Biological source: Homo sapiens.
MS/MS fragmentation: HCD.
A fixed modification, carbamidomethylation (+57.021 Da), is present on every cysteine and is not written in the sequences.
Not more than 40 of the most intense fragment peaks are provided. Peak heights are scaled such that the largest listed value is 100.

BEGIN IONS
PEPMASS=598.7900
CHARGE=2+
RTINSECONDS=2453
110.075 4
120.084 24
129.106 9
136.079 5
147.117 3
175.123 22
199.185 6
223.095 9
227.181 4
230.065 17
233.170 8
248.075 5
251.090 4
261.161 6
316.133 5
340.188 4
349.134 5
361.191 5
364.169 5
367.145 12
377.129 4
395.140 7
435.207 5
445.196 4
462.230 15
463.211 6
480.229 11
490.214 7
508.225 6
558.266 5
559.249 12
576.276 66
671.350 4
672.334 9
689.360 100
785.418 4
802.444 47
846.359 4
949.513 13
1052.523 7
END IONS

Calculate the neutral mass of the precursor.
(m/z − 1.00728) × 2 = 1195.565 Da.

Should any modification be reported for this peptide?
No, nothing to report.

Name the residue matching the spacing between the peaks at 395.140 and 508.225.
Peak-to-peak difference 113.085; matches leucine or isoleucine (L/I), residue mass 113.084.

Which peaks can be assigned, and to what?
int. FL (261.161) | a3 (367.145) | b3-H2O (377.129) | b3 (395.140) | y4 (462.230) | a4 (480.229) | b4-H2O (490.214) | b4 (508.225) | y5-H2O (558.266) | y5-NH3 (559.249) | y5 (576.276) | y6-H2O (671.350) | y6-NH3 (672.334) | y6 (689.360) | y7-NH3 (785.418) | y7 (802.444) | y8 (949.513)

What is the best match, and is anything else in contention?
SCFLINTADR
Certainty: 99%

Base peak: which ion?
m/z 689.360 is labelled y6, which refers to the last 6 residues (INTADR), charge 1+.

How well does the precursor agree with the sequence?
m/z (calc) = 598.7901; error = -0.1 ppm.